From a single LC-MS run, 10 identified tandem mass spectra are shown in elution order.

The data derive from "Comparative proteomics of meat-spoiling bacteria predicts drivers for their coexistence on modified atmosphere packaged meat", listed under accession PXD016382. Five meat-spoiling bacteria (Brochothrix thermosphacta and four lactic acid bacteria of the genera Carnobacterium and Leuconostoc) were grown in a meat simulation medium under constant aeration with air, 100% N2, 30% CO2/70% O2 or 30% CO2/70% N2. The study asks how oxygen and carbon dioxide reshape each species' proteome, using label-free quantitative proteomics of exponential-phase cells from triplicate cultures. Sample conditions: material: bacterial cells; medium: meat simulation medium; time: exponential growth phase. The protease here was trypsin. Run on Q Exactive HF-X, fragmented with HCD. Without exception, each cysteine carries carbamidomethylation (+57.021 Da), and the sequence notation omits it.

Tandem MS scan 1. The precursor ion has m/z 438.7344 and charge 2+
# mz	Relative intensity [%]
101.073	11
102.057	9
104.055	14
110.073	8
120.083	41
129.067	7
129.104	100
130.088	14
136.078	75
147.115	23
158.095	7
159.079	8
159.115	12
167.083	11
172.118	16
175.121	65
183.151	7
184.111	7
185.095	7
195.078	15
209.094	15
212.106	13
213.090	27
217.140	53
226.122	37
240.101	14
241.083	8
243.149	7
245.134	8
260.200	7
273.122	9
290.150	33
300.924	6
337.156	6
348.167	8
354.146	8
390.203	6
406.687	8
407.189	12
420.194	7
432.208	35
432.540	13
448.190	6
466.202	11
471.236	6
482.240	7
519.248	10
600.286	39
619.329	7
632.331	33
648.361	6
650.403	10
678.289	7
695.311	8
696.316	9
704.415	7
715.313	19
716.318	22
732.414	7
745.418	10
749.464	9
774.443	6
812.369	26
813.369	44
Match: MIIEQDK
Estimated confidence: high, 98%
Calculated mass: 875.4423 Da
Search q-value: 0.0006
Protein match: ABC-F family ATP-binding cassette domain-containing protein (RAK27_10095, A0AAW9JRB0)
Annotated peaks: 147.115 is y1; 390.203 is y3; 519.248 is y4; 632.331 is y5; 745.418 is y6; 245.134 is b2; 129.104 is y1-H2O; 130.088 is y1-NH3; 217.140 is a2; 101.073 is Q immonium; 102.057 is E immonium; 104.055 is M immonium

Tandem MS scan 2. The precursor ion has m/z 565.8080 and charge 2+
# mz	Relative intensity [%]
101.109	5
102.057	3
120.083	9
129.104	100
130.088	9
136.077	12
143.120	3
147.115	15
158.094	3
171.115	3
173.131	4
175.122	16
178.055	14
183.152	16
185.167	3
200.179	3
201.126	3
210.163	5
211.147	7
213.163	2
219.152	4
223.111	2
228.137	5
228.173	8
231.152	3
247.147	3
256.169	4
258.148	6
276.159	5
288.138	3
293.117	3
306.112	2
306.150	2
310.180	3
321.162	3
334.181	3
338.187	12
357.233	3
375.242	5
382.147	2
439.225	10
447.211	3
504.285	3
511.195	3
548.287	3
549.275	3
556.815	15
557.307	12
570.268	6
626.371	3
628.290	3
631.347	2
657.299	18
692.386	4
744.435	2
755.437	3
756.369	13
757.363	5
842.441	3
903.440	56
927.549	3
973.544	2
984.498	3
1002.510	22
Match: KVFVSMYEK
Estimated confidence: high, 99%
Calculated mass: 1129.5842 Da
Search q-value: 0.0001
Protein match: Valine--tRNA ligase (valS, A0AAW9KDL0)
Annotated peaks: 147.115 is y1; 276.159 is y2; 439.225 is y3; 570.268 is y4; 657.299 is y5; 756.369 is y6; 903.440 is y7; 1002.510 is y8; 228.173 is b2; 375.242 is b3; 692.386 is b6; 984.498 is b8; 129.104 is y1-H2O; 130.088 is y1-NH3; 258.148 is y2-H2O; 210.163 is b2-H2O; 211.147 is b2-NH3; 357.233 is b3-H2O; 338.187 is b6-NH3^2+; 101.109 is a1; 200.179 is a2; 219.152 is internal-VF-CO; 247.147 is internal-VF; 293.117 is internal-YE; 334.181 is internal-FVS; 382.147 is internal-SMY; 511.195 is internal-SMYE; 102.057 is E immonium; 120.083 is F immonium; 136.077 is Y immonium

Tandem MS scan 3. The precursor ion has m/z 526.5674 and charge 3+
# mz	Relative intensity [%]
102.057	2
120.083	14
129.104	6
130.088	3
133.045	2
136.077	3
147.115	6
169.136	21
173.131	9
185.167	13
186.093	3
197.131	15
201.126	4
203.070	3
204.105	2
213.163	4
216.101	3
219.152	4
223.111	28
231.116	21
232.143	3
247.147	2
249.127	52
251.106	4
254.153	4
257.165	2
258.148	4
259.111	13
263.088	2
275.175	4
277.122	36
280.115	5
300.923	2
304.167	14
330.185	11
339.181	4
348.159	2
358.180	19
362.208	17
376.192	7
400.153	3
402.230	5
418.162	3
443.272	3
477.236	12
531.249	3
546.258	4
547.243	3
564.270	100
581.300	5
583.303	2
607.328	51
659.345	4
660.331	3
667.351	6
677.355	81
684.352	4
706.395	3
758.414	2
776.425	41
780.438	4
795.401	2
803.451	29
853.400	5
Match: CFDDENITHVDGR
Estimated confidence: fairly high, 90%
Calculated mass: 1576.6576 Da
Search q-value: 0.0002
Protein match: Ribosome-binding ATPase YchF (ychF, A0AAW9KBN5)
Annotated peaks: 232.143 is y2; 583.303 is y5; 684.352 is y6; 133.045 is a1; 280.115 is a2; 120.083 is F immonium

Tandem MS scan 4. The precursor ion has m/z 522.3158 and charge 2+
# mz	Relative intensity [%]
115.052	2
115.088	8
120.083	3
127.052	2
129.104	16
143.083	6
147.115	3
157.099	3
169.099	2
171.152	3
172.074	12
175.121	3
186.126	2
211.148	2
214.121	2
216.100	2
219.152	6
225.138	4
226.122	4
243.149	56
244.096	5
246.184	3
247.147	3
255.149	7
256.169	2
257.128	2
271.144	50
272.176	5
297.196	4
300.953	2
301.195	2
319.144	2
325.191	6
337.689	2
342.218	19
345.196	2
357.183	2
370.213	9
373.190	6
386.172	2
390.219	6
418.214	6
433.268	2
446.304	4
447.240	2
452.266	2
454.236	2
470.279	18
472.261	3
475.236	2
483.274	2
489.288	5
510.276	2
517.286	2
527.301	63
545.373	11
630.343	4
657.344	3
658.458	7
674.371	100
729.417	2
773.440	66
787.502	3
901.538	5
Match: AANEIVTVVK
Estimated confidence: fairly high, 90%
Calculated mass: 1042.6023 Da
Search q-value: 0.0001
Annotated peaks: 147.115 is y1; 246.184 is y2; 446.304 is y4; 545.373 is y5; 658.458 is y6; 787.502 is y7; 901.538 is y8; 143.083 is b2; 257.128 is b3; 386.172 is b4; 129.104 is y1-H2O; 115.088 is a2
Likely also present: GGGVVFGPTPR/2 at m/z 522.29, with 115.052 is b2; 172.074 is b3; 175.121 is y1; 271.144 is b4; 272.176 is y2; 370.213 is b5; 470.279 is y4; 517.286 is b6; 527.301 is y5; 674.371 is y6; 773.440 is y7

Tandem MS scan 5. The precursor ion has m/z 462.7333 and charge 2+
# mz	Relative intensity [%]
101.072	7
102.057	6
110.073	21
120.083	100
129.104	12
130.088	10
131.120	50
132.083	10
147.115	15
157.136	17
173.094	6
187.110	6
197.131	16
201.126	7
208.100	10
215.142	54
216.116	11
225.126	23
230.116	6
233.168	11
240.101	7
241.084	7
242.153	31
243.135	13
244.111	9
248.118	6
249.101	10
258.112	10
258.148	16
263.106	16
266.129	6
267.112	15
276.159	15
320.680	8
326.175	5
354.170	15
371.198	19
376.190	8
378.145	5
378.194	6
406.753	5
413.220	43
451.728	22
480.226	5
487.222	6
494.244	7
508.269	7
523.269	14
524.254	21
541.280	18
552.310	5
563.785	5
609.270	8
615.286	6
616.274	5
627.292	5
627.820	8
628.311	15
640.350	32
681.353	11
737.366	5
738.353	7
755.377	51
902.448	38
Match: GWEIYEK
Estimated confidence: fairly high, 90%
Calculated mass: 923.4389 Da
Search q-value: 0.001
Annotated peaks: 147.115 is y1; 276.159 is y2; 552.310 is y4; 681.353 is y5; 244.111 is b2; 129.104 is y1-H2O; 130.088 is y1-NH3; 258.148 is y2-H2O; 216.116 is a2; 102.057 is E immonium
Likely also present: LQELFDVQHEK/3 at m/z 462.58, with 242.153 is b2; 371.198 is b3; 413.220 is y3; 541.280 is y4; 640.350 is y5; 755.377 is y6; 902.448 is y7

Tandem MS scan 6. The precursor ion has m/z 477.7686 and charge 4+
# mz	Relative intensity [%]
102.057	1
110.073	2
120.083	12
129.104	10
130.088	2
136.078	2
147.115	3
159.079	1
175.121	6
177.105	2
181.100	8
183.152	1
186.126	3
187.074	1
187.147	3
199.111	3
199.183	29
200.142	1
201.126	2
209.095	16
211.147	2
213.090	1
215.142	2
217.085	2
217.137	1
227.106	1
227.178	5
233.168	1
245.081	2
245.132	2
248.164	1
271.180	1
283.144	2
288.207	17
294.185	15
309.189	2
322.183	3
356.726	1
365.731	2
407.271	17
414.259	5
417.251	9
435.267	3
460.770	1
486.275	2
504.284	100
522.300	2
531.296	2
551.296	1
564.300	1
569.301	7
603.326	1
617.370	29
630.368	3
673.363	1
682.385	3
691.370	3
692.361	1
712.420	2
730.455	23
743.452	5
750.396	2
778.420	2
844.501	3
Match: LLDGKPFVVEHSYYIK
Estimated confidence: fairly high, 90%
Calculated mass: 1907.0193 Da
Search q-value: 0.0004
Protein match: GntR family transcriptional regulator (RAK27_10360, A0AAW9JZL8)
Annotated peaks: 147.115 is y1; 673.363 is y5; 691.370 is y11^2+; 227.178 is b2; 129.104 is y1-H2O; 130.088 is y1-NH3; 199.183 is a2; 102.057 is E immonium; 110.073 is H immonium; 120.083 is F immonium; 136.078 is Y immonium

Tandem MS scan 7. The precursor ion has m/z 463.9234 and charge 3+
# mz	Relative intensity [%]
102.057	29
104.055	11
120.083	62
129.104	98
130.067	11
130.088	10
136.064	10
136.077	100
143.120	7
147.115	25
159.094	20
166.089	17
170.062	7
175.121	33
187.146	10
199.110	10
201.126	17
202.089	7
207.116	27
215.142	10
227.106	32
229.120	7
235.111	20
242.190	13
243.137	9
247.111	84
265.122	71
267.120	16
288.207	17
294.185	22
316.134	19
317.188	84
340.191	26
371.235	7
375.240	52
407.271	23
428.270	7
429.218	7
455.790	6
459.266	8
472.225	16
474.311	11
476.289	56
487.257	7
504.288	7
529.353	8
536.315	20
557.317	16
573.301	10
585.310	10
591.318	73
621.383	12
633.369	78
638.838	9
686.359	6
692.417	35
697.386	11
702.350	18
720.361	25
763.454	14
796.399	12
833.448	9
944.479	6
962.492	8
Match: IKWELEDTSLR
Estimated confidence: high, 99%
Calculated mass: 1388.7300 Da
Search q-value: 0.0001
Annotated peaks: 175.121 is y1; 288.207 is y2; 375.240 is y3; 476.289 is y4; 591.318 is y5; 720.361 is y6; 833.448 is y7; 962.492 is y8; 638.838 is y10^2+; 242.190 is b2; 428.270 is b3; 557.317 is b4; 459.266 is y4-NH3; 573.301 is y5-H2O; 702.350 is y6-H2O; 944.479 is y8-H2O; 429.218 is internal-WEL; 102.057 is E immonium; 159.094 is W immonium

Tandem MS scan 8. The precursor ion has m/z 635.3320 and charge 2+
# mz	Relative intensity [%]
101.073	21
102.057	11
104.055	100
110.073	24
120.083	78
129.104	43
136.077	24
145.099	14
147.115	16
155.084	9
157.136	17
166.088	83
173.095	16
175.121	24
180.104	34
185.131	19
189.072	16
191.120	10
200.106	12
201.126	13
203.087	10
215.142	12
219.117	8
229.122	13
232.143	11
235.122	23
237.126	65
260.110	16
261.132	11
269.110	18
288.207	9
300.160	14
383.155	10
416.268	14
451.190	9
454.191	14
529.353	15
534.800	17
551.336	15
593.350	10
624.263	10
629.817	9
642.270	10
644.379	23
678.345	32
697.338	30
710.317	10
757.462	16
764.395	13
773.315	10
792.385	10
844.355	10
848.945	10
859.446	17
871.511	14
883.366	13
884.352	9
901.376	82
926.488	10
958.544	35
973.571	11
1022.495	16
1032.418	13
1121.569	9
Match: TAFEETILSMK
Estimated confidence: fairly high, 90%
Calculated mass: 1268.6322 Da
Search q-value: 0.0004
Protein match: Chromosome partition protein Smc (smc, A0AAW9JV18)
Annotated peaks: 147.115 is y1; 173.095 is b2; 792.385 is b7; 261.132 is y2-NH3; 155.084 is b2-H2O; 145.099 is a2; 104.055 is M immonium; 120.083 is F immonium

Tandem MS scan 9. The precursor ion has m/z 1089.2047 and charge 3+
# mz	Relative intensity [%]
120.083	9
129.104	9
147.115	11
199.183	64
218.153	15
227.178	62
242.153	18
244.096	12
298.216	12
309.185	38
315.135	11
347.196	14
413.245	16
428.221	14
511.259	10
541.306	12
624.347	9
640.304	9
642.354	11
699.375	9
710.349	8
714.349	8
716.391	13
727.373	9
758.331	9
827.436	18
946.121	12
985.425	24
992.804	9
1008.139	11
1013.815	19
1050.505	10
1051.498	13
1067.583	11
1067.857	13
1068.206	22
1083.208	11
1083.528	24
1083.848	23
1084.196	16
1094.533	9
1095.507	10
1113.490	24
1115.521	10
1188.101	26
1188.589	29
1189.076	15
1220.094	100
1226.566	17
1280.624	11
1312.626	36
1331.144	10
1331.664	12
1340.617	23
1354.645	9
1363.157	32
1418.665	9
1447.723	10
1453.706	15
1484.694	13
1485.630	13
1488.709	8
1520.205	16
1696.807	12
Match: ILADQTGQPIEVIEKDTDRDNFM(+15.99)SADEAK
Estimated confidence: fairly high, 90%
Calculated mass: 3264.5456 Da
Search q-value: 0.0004
Protein match: ATP-dependent Clp protease proteolytic subunit (clpP, A0AAW9JQK9)
Annotated peaks: 147.115 is y1; 218.153 is y2; 347.196 is y3; 758.331 is y13^2+; 1220.094 is y21^2+; 1312.626 is y23^2+; 1363.157 is y24^2+; 1484.694 is y26^2+; 1520.205 is y27^2+; 1013.815 is y27^3+; 227.178 is b2; 298.216 is b3; 413.245 is b4; 541.306 is b5; 642.354 is b6; 699.375 is b7; 827.436 is b8; 129.104 is y1-H2O; 1280.624 is y23-CH4SO^2+; 1331.144 is y24-CH4SO^2+; 1354.645 is y24-NH3^2+; 1418.665 is y25-NH3^2+; 624.347 is b6-H2O; 199.183 is a2; 1083.208 is parent-H2O^3+; 1083.528 is parent-NH3^3+; 244.096 is internal-DQ; 315.135 is internal-ADQ; 428.221 is internal-LADQ; 120.083 is F immonium

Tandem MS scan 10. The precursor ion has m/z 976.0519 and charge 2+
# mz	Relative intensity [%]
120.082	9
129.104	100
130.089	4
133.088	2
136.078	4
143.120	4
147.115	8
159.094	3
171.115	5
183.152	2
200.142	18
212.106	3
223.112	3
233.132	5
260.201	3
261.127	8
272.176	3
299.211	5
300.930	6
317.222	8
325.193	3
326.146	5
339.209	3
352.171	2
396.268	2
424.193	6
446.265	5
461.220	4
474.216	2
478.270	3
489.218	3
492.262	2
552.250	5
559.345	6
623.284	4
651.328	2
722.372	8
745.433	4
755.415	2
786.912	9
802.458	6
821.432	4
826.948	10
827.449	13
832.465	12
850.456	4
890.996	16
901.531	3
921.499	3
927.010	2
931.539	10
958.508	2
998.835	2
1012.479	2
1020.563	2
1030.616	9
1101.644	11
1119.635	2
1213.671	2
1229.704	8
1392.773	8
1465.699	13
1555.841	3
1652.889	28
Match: VAKPYYQAVVSWLEGIK
Estimated confidence: high, 99%
Calculated mass: 1950.0615 Da
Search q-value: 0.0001
Protein match: M24 family metallopeptidase (RAK27_07150, A0AAW9JS46)
Annotated peaks: 147.115 is y1; 260.201 is y2; 317.222 is y3; 446.265 is y4; 745.433 is y6; 832.465 is y7; 931.539 is y8; 1101.644 is y10; 1229.704 is y11; 1392.773 is y12; 1555.841 is y13; 1652.889 is y14; 826.948 is y14^2+; 890.996 is y15^2+; 171.115 is b2; 299.211 is b3; 396.268 is b4; 850.456 is b7; 921.499 is b8; 1020.563 is b9; 1119.635 is b10; 129.104 is y1-H2O; 130.089 is y1-NH3; 143.120 is a2; 424.193 is internal-PYY; 552.250 is internal-PYYQ; 136.078 is Y immonium; 159.094 is W immonium; 827.449 is y14^2+ isotope